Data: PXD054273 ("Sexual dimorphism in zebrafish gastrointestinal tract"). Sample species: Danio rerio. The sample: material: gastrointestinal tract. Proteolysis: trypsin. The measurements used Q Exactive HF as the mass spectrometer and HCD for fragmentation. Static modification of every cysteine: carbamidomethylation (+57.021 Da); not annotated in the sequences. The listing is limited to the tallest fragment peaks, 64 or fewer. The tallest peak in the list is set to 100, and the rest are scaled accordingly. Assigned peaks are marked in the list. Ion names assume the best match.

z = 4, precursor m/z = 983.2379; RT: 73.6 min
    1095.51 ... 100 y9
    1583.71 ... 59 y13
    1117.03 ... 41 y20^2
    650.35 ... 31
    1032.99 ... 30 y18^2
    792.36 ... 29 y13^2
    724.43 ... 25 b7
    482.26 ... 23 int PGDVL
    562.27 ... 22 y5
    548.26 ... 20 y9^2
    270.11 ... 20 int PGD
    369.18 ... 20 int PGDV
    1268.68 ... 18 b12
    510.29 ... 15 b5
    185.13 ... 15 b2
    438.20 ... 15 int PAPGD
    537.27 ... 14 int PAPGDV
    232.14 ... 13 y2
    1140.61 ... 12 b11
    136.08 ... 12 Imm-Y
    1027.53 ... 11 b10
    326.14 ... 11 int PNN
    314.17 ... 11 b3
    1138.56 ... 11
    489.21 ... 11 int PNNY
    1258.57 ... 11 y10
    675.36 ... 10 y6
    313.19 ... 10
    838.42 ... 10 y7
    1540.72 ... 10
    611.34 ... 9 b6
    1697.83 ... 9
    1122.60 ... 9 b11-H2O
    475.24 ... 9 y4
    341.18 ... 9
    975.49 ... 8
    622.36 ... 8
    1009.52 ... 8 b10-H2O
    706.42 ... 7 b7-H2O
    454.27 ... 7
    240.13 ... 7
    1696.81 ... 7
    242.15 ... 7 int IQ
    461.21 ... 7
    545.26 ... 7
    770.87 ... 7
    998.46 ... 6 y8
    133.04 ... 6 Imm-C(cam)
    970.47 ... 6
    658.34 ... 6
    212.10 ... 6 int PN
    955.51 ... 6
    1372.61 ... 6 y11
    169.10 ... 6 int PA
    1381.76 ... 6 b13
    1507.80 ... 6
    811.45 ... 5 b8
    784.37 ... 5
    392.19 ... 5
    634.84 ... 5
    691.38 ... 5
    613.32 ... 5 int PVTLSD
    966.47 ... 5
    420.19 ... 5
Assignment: LAEPVTLSDTIQLGCVPAPGDVLPNNYPCYISGWGR (prob. 99%)
Modified residues: only the fixed ones; Theoretical neutral mass: 3928.9128 Da; Mass error: +2.5 ppm; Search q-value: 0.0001; Protein's organism: Danio rerio; Precursor neutral mass: 3928.922 Da